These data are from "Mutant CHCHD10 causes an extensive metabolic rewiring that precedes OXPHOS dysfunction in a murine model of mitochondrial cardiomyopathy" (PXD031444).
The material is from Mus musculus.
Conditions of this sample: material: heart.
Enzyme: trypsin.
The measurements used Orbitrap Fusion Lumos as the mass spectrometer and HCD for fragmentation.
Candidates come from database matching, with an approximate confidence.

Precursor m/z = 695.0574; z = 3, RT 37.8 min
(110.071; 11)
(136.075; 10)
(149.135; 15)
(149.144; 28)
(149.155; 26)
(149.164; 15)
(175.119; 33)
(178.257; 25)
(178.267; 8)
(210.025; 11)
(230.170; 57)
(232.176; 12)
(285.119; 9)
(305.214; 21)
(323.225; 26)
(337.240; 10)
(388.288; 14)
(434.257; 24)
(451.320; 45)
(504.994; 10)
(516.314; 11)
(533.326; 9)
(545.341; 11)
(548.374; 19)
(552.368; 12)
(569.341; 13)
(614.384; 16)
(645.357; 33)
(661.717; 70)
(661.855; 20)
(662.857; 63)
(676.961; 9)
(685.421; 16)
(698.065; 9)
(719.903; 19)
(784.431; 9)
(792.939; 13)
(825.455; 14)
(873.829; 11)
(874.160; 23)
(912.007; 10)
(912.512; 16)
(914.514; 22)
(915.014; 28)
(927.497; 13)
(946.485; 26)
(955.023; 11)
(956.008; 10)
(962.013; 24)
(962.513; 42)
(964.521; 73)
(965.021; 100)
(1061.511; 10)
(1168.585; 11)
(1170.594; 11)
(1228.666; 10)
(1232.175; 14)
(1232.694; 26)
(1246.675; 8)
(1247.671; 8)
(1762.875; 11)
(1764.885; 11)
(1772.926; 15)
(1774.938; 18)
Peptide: [TMTpro]-EVGK[TMTpro]DVSDEK[Succinyl]LR
Confidence: highly likely
Formula: C77[13C]14H153N19[15N]4O31
Calculated mass: 2082.1454 Da
Explained intensity: 17%
Backbone bonds with an ion: 7 of 11
From protein: Citrate synthase, mitochondrial (Cs, Q9CZU6)
Order not shown by the fragments: G3-K4, V6-D8, K10-L11
Peak assignments:
175.119 y1
305.214 tag ion
434.257 b1
516.314 y3
533.326 b2
569.341 b5++
645.357 y4
719.903 b8++
784.431 b9++
825.455 y11++
946.485 y7
955.023 b11++
1061.511 y8